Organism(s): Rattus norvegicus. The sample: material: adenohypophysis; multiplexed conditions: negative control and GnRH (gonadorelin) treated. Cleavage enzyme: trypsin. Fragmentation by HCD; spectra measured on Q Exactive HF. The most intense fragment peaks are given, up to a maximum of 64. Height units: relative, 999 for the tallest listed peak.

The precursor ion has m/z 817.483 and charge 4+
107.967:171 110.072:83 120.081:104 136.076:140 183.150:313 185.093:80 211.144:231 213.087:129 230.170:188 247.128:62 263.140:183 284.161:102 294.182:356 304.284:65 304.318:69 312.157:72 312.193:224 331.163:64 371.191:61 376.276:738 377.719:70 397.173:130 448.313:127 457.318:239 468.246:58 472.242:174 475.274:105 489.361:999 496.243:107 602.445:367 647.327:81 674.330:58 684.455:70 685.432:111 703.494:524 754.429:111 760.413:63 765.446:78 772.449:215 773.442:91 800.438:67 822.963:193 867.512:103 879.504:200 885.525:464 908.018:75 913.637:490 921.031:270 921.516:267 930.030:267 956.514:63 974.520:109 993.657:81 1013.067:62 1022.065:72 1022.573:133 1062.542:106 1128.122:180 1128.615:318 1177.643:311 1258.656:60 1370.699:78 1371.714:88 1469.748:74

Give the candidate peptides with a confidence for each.
1. (+229.16)-ASSPISLPPVTHLDLTPSPDVPLTILK(+229.16) (0.99)

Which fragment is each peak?
376.28 -> y1, 489.36 -> y2, 602.45 -> y3, 703.49 -> y4, 913.64 -> y6, 457.32 -> y6^2, 475.27 -> b3, 772.45 -> b6, 885.53 -> b7, 765.45 -> b13^2, 822.96 -> b14^2, 879.50 -> b15^2, 930.03 -> b16^2, 1022.07 -> b18^2, 1128.12 -> b20^2, 1177.64 -> b21^2, 448.31 -> y6-H2O^2, 754.43 -> b6-H2O, 867.51 -> b7-H2O, 921.03 -> b16-H2O^2, 1013.07 -> b18-H2O^2, 183.15 -> internal-PI-CO, 185.09 -> internal-SP, 211.14 -> internal-PI, 213.09 -> internal-PD, 294.18 -> internal-PPV, 312.16 -> internal-PDV, 312.19 -> internal-LTP, 397.17 -> internal-PSPD, 496.24 -> internal-PSPDV, 110.07 -> imm H, 230.17 -> intact tag, 1022.57 -> b18^2 iso1, 1128.62 -> b20^2 iso1

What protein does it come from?
Legumain (Lgmn, Q9R0J8), residues 292 to 318.

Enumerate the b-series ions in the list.
b3, b6, b7, b13, b14, b15, b16, b18, b20 and b21.

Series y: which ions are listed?
y1, y2, y3, y4 and y6.